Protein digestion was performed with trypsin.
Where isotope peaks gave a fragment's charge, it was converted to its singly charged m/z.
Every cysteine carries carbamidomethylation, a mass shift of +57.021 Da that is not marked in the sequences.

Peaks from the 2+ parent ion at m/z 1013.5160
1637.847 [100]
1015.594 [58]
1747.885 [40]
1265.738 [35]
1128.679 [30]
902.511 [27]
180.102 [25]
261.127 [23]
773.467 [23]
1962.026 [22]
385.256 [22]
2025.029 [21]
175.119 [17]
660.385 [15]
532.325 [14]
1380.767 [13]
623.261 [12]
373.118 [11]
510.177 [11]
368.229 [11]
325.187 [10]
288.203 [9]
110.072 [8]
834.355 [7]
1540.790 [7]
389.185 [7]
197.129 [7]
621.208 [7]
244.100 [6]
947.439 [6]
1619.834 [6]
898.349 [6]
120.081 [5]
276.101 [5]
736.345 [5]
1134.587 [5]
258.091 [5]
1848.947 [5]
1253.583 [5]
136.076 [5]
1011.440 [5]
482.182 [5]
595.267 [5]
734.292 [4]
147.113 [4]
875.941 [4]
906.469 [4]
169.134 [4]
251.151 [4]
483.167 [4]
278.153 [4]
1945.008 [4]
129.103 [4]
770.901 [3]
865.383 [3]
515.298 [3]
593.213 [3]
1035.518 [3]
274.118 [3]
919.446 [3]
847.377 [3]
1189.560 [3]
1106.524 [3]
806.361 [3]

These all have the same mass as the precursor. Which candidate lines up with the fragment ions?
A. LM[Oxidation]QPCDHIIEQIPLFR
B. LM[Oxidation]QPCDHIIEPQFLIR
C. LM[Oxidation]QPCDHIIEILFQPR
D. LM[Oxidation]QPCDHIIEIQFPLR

LM[Oxidation]QPCDHIIEIQFPLR, listed as D. The b and y ion matches total 16 for A, 16 for B, 16 for C and 18 for D.

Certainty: 99%
Peaks accounted for: 110.072 -> Imm-H; 120.081 -> Imm-F; 175.119 -> y1; 197.129 -> b2-CH4SO; 251.151 -> int HI; 258.091 -> int PC; 261.127 -> b2; 276.101 -> int M[Oxidation]Q; 288.203 -> y2; 325.187 -> b3-CH4SO; 368.229 -> y3-NH3; 373.118 -> int PCD; 385.256 -> y3; 389.185 -> b3; 510.177 -> int PCDH; 515.298 -> y4-NH3; 532.325 -> y4; 623.261 -> int PCDHI; 660.385 -> y5; 736.345 -> int PCDHII; 770.901 -> y12 2+; 773.467 -> y6; 834.355 -> b7-CH4SO; 898.349 -> b7; 902.511 -> y7; 947.439 -> b8-CH4SO; 1011.440 -> b8; 1015.594 -> y8; 1128.679 -> y9; 1189.560 -> b10-CH4SO; 1265.738 -> y10; 1380.767 -> y11; 1540.790 -> y12; 1619.834 -> y13-H2O; 1637.847 -> y13; 1747.885 -> y14-H2O; 1848.947 -> y15-CH4SO